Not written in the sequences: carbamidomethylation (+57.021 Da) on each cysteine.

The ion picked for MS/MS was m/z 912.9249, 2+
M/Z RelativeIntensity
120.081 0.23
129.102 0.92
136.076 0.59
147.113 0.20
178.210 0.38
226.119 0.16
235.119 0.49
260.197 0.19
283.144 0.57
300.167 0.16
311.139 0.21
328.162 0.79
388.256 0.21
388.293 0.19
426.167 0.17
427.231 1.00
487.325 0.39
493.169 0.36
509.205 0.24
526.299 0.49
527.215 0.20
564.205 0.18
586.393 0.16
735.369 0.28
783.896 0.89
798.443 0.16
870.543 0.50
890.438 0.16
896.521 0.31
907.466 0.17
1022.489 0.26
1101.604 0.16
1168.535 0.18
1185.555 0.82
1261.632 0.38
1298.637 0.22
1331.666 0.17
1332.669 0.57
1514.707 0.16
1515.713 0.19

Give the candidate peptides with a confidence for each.
#1 YFDTIYN[+0.9840]QFNEKNK: very likely

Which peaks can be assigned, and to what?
{"y1-H2O": 129.10, "y9": 1185.56, "immonium Y": 136.08, "a2": 283.14, "y8": 1022.49, "b4-H2O": 509.21, "immonium F": 120.08, "y10": 1298.64, "b2": 311.14, "y1": 147.11, "b4": 527.22, "y12 isotope": 1515.71, "y9-NH3": 1168.54, "b3": 426.17, "y7": 907.47, "y12": 1514.71, "y7-NH3": 890.44}